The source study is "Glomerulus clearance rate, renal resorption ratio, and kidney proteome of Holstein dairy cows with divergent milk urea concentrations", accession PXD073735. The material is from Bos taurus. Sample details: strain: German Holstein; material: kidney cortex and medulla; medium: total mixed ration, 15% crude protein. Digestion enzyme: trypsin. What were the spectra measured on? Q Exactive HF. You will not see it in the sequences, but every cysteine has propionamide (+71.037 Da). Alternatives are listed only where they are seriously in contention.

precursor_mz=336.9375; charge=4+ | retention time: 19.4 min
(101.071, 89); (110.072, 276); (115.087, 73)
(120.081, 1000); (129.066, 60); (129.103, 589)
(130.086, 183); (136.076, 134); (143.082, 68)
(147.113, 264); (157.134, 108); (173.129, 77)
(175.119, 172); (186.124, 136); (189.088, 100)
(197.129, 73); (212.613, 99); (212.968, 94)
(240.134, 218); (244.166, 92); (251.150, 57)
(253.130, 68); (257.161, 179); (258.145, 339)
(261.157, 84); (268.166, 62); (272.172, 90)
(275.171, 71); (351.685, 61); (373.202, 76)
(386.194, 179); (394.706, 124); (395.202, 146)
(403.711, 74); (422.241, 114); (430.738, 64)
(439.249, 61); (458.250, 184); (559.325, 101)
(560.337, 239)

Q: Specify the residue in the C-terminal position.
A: K (lysine).

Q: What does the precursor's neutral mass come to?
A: It is 1343.721 Da, since (m/z − 1.00728) × 4 gives that value.

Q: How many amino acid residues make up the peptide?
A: It contains 11 residues.

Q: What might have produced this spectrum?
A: EKQTIHSVFQK
ID confidence: firm, 99%

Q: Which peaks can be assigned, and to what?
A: 101.071 [imm. Q] | 110.072 [imm. H] | 120.081 [imm. F] | 129.103 [y1-H2O] | 130.086 [y1-NH3] | 147.113 [y1] | 240.134 [b2-H2O] | 251.150 [int(IH)] | 257.161 [y2-H2O] | 258.145 [b2] | 261.157 [y4(2+)] | 275.171 [y2] | 373.202 [y6(2+)] | 403.711 [b7-H2O(2+)] | 422.241 [y3]